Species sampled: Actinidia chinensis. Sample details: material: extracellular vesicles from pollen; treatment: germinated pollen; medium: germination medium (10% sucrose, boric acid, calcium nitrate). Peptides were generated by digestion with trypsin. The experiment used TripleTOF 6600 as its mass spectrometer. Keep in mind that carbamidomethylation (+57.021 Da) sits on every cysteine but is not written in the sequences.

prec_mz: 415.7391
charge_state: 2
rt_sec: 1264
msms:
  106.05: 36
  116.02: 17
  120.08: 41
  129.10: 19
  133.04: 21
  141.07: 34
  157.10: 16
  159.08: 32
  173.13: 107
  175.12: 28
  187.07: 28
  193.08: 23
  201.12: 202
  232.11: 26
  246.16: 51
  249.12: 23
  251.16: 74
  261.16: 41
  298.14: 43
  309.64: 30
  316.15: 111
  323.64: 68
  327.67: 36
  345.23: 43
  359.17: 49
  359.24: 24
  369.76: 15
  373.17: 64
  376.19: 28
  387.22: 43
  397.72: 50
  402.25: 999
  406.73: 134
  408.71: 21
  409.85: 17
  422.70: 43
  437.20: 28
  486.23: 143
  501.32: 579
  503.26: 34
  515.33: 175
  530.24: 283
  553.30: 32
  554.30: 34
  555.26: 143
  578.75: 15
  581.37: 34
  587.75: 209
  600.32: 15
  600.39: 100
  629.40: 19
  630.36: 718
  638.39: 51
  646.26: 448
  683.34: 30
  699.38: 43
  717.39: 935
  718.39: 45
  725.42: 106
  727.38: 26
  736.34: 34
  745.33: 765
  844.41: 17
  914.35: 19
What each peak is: 717.39 (y7), 630.36 (y6), 201.12 (b2), 515.33 (y5), 406.73 (parent-H2O++), 316.15 (b3), 173.13 (a2), 246.16 (y2), 699.38 (y7-H2O), 298.14 (b3-H2O), 175.12 (y1), 359.24 (y3)
Best hit: ISDVGLAR
Probability correct: 0.99
Lower-ranked matches: -
Elemental formula: C35H63N11O12
Monoisotopic mass: 829.4658 Da
Precursor error: -2.5 ppm
Intensity explained: 33%
Cleavages seen: 6 of 7
Order not shown by the fragments: V4-G5
Another precursor seems to contribute: DRDVCVVGVAR (3+, m/z 415.88): 345.23 (y3), 402.25 (y4), 486.23 (b4), 501.32 (y5), 600.39 (y6), 646.26 (b5), 745.33 (b6)